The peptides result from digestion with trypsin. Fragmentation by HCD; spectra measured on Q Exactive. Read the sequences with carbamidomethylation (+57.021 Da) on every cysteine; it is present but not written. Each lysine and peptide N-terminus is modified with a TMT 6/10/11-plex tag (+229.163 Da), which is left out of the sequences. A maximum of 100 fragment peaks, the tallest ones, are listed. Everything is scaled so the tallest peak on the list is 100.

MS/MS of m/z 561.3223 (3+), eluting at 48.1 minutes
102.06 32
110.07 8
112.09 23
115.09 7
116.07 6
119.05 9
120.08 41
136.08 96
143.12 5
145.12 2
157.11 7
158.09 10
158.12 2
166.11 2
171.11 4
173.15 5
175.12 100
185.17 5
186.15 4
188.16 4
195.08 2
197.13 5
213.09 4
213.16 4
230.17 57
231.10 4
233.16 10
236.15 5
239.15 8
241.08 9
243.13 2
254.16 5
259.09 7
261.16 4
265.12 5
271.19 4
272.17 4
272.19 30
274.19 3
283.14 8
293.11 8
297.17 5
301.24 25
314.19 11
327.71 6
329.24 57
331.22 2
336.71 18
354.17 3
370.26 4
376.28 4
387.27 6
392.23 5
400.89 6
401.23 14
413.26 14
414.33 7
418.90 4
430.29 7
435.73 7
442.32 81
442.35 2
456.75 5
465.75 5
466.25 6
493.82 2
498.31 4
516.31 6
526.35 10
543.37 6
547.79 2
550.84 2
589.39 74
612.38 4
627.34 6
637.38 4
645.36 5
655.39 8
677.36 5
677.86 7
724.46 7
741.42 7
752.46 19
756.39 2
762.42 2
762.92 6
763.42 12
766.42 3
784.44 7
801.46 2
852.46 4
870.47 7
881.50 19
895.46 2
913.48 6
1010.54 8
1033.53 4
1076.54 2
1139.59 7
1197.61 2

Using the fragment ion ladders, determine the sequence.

For the precursor at m/z 561.3223 in charge state 3+, the neutral mass is 1680.945 Da.

y ladder, read from the C-terminal end, beginning with water plus a proton (19.018):
y1 175.12: +156.10 = R
y2 331.22: +156.10 = R
y3 430.29: +99.07 = V
y4 543.37: +113.08 = L/I
y6 801.46: +258.09 = a mass that would fit E + E
From the last y ion to the whole peptide (MH+): 880.49 = a stretch that the mass alone does not identify

b series, read from the N-terminus, beginning at a proton (1.007):
b1 329.24: +328.23 = V with the terminal +229.16
b2 442.32: +113.08 = L/I
b3 589.39: +147.07 = F
b4 752.46: +163.07 = Y
b5 881.50: +129.04 = E
b6 1010.54: +129.04 = E
b7 1139.59: +129.05 = E

The peptide VLFYEEELVRR is the match, with a theoretical mass of 1680.940 Da. The mass differences alone cannot distinguish L from I.

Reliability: 99%
Peak identities:
102.06 imm. E
112.09 imm. R-NH3
120.08 imm. F
136.08 imm. Y
157.11 y1-H2O
158.09 y1-NH3
166.11 y2++
175.12 y1
185.17 int(LV-CO)
213.16 int(LV)
230.17 cleaved tag
231.10 int(EE-CO)
233.16 int(LF-CO)
241.08 int(EE-H2O)
243.13 int(EL)
259.09 int(EE)
261.16 int(LF)
265.12 int(YE-CO)
272.19 y4++
293.11 int(YE)
301.24 a1
314.19 y2-NH3
327.71 y5-H2O++
329.24 b1
331.22 y2
336.71 y5++
392.23 y6-H2O++
401.23 y6++
413.26 y3-NH3
414.33 a2
430.29 y3
442.32 b2
456.75 y7-H2O++
465.75 y7++
498.31 int(ELVR)
526.35 y4-NH3
543.37 y4
589.39 b3
655.39 y5-NH3
677.36 y10++
677.86 y10++ isotope
724.46 a4
752.46 b4
784.44 y6-NH3
801.46 y6
881.50 b5
913.48 y7-NH3
1010.54 b6
1076.54 y8-NH3
1139.59 b7